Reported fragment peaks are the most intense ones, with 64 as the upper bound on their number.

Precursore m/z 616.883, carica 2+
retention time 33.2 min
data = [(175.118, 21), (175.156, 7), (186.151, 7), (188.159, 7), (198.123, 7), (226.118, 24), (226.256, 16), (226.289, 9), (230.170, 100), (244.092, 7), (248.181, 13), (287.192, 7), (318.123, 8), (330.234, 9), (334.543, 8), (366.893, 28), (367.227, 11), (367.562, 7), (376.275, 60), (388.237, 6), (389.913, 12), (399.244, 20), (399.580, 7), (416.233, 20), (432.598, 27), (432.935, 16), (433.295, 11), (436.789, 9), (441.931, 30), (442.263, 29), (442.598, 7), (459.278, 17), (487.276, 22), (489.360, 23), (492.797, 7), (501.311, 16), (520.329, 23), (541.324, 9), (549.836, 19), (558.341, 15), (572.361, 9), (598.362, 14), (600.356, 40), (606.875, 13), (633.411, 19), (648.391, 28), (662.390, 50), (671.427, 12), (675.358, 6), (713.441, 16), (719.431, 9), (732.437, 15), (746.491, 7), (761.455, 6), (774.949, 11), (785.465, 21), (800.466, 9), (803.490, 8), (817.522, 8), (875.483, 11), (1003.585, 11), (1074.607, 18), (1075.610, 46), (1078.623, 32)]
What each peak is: 230.170 (whole tag) | 287.192 (b1) | 376.275 (y1) | 388.237 (a2) | 416.233 (b2) | 433.295 (y2) | 459.278 (a3) | 487.276 (b3) | 520.329 (y3) | 572.361 (a4) | 600.356 (b4) | 633.411 (y4) | 713.441 (b5) | 746.491 (y5) | 800.466 (b6) | 817.522 (y6)
Sequence: (tmt)-GEAIISGK(tmt), confident, 99%
Mods: a TMT 6/10/11-plex tag on the N-terminus and a TMT 6/10/11-plex tag on K8; Elemental formula: C49[13C]8H99N11[15N]2O16; Monoisotopic mass: 1231.7542 Da; Explained intensity: 33%; Order not shown by the fragments: none

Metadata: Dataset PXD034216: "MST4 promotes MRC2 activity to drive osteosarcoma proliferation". The sample was prepared from Homo sapiens. Experimental condition: strain: SaOS-2; material: osteosarcoma cells; tmt mix: MST4 overexpression and empty vector control, three replicates each. Protease used: trypsin. Instrument: Orbitrap Fusion; fragmentation: HCD.